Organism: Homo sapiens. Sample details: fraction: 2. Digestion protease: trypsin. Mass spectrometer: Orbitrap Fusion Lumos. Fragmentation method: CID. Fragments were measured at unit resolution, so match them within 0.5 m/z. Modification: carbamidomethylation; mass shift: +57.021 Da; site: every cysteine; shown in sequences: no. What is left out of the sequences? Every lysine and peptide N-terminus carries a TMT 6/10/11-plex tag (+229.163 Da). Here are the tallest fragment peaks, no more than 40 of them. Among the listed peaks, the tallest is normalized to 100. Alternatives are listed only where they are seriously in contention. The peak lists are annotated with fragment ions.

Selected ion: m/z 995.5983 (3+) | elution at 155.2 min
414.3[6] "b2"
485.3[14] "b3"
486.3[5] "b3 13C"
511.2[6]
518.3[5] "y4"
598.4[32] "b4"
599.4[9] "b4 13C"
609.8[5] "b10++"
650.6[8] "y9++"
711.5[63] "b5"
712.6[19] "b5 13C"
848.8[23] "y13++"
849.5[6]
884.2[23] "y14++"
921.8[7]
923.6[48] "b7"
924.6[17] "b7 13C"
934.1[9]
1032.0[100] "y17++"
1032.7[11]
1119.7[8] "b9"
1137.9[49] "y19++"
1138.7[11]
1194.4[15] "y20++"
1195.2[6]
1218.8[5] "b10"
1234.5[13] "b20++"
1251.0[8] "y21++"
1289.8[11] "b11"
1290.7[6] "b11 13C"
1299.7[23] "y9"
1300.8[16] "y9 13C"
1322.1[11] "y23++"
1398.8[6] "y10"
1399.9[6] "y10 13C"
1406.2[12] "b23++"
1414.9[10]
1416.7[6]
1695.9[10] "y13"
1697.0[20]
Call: LAAIIPDPVVAPSIVPVLKDEVDR (0.99)
PTMs: only the fixed ones | Precursor error: +0.1 ppm | Matched intensity: 86% | From protein: Cleavage stimulation factor subunit 3 (CSTF3, Q12996) | Residues: 554-577 | Organism: Homo sapiens | Precursor neutral mass: 2983.773 Da | Stretches of unproven order: P6-D7, P8-V9, P12-I14, P16-D20, E21-D23